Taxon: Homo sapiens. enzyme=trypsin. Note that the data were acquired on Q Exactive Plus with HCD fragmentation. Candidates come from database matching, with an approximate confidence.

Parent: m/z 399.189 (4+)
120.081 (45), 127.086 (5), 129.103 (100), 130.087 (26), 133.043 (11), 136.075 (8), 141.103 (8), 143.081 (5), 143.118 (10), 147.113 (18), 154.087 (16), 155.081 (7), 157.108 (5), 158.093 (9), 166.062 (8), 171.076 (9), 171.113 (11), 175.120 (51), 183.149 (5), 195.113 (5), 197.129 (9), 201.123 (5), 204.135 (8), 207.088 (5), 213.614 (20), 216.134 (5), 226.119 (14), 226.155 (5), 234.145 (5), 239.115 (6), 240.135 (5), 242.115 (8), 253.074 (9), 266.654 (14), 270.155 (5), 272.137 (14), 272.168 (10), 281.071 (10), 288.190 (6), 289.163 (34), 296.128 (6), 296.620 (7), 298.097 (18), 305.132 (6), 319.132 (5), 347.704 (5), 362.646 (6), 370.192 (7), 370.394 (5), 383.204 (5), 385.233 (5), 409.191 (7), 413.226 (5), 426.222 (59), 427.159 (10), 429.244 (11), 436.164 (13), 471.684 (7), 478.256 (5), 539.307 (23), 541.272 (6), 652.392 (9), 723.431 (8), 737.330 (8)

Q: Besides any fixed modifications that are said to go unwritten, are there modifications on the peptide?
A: Yes, the peptide is modified: carbamidomethylation on C1 and oxidation on M7.

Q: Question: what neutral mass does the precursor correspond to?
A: Neutral mass: 1592.727 Da; formula: (m/z − 1.00728) × 4.

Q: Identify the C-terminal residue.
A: R, that is, arginine.

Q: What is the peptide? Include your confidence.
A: C[+57.0215]HTTHSM[+15.9949]ALIHNR (confidence 0.99)

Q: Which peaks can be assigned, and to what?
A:
426.22	y(3)
175.12	y(1)
289.16	y(2)
539.31	y(4)
213.61	y(3)^2+
298.10	b(2)
272.14	y(2)-NH3
436.16	b(7)^2+
133.04	a(1)
427.16	b(7)-H2O^2+
158.09	y(1)-NH3
652.39	y(5)
723.43	y(6)
409.19	y(3)-NH3
471.68	b(8)^2+
362.65	b(6)^2+
319.13	b(5)^2+
270.16	y(4)^2+
157.11	y(1)-H2O

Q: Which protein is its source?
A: DNA replication licensing factor MCM4 (MCM4, P33991), residues 331 to 343.

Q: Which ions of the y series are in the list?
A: y1, y2, y3, y4, y5 and y6.